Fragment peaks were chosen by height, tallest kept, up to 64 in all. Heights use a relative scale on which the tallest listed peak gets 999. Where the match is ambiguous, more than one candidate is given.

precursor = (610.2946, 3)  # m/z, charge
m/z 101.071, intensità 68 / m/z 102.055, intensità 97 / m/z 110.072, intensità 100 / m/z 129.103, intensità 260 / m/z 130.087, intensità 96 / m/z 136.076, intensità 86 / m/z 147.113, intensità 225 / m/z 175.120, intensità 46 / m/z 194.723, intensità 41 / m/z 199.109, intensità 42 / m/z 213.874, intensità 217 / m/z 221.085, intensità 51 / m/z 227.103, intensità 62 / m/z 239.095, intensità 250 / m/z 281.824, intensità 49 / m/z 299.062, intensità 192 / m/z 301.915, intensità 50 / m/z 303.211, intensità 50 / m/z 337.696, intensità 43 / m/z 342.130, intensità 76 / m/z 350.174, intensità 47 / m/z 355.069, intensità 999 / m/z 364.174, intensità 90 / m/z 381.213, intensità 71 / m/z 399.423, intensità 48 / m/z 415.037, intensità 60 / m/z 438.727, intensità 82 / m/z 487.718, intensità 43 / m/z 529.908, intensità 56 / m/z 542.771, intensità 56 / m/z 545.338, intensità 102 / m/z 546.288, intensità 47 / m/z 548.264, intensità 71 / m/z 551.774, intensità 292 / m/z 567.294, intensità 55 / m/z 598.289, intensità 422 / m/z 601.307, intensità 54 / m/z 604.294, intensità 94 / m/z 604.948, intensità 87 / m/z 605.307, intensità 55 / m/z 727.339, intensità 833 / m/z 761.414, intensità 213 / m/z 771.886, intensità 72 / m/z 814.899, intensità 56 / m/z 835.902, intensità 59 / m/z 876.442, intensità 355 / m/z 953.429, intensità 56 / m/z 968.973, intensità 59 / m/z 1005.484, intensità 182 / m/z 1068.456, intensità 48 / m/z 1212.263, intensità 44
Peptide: SPRAADEPEDSELERK (confident, 99%)
Mods: none | Calculated mass: 1827.8599 Da | Precursor error: +1.1 ppm | Share of listed intensity explained: 56% | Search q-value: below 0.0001 | Organism: Mus musculus
Labelled peaks:
* 147.113 = y1
* 303.211 = y2
* 545.338 = y4
* 337.696 = y5++
* 761.414 = y6
* 381.213 = y6++
* 876.442 = y7
* 438.727 = y7++
* 1005.484 = y8
* 551.774 = y9++
* 598.289 = b6
* 727.339 = b7
* 364.174 = b7++
* 953.429 = b9
* 1068.456 = b10
* 129.103 = y1-H2O
* 130.087 = y1-NH3
* 542.771 = y9-H2O++
* 604.294 = precursor-H2O+++
* 199.109 = int EP-CO
* 227.103 = int EP
* 342.130 = int DEP
* 102.055 = immonium E

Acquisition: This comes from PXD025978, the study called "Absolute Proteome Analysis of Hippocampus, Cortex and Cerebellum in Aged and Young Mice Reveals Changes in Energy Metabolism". Sample source (organism): Mus musculus. Sample details: strain: C57BL/10J; extract: SDS lysate, MED FASP LysC and trypsin digest. Protease for the digest: trypsin. Spectra from Q Exactive HF, fragmentation method HCD.